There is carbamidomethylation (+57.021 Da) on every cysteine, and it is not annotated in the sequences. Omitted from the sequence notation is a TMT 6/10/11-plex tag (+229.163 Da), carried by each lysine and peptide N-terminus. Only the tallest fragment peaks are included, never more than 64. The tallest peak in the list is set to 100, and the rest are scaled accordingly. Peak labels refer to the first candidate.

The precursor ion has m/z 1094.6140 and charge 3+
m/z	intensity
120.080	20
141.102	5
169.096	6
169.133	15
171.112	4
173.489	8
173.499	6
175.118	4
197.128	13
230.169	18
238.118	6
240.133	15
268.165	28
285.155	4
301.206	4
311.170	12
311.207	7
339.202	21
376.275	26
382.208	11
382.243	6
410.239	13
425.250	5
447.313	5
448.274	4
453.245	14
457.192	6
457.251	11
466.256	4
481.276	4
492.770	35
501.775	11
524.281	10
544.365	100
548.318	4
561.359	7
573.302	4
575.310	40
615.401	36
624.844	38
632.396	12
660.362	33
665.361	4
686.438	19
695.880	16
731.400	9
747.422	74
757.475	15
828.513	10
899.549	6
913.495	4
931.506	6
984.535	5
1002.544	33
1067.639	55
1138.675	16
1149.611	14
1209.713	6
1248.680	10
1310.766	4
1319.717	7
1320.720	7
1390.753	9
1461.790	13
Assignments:
m/z 120.080: imm(F)
m/z 141.102: int(AP-CO)
m/z 169.096: int(AP)
m/z 169.133: int(PV-CO)
m/z 171.112: int(VA)
m/z 197.128: int(PV)
m/z 230.169: intact tag
m/z 240.133: int(AAP)
m/z 268.165: int(APV)
m/z 285.155: int(AAAA)
m/z 301.206: b1
m/z 311.170: int(AAAP)
m/z 339.202: int(AAPV)
m/z 376.275: y1
m/z 382.208: int(PAAAA)
m/z 410.239: int(PVAAA)
m/z 447.313: y2
m/z 448.274: b2
m/z 453.245: int(PAAAAA)
m/z 544.365: y3
m/z 561.359: b3
m/z 573.302: int(PSAFVA)
m/z 615.401: y4
m/z 632.396: b4
m/z 686.438: y5
m/z 747.422: b5
m/z 757.475: y6
m/z 828.513: y7
m/z 899.549: y8
m/z 913.495: b7-H2O
m/z 931.506: b7
m/z 984.535: b8-H2O
m/z 1002.544: b8
m/z 1067.639: y10
m/z 1138.675: y11
m/z 1149.611: b9
m/z 1209.713: y12
m/z 1248.680: b10
m/z 1310.766: y13
m/z 1319.717: b11
m/z 1320.720: b11 M+1
m/z 1390.753: b12
m/z 1461.790: b13
Proposed sequence: AFLADPSAFVAAAPVAAATTAAPAAAAAAPAK (firm)
Chemical formula: C145[13C]8H243N35[15N]2O42 | Calculated mass: 3280.8225 Da | Matched intensity: 73% | Cleavages seen: 24 of 31 | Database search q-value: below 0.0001 | Source protein: Large ribosomal subunit protein uL10 (RPLP0, Q29214) | Precursor neutral mass: 3280.820 Da

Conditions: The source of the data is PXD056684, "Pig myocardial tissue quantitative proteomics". Source organism: Sus scrofa domesticus. Proteins were proteolysed with trypsin. Fragmentation: HCD; instrument: Orbitrap Fusion.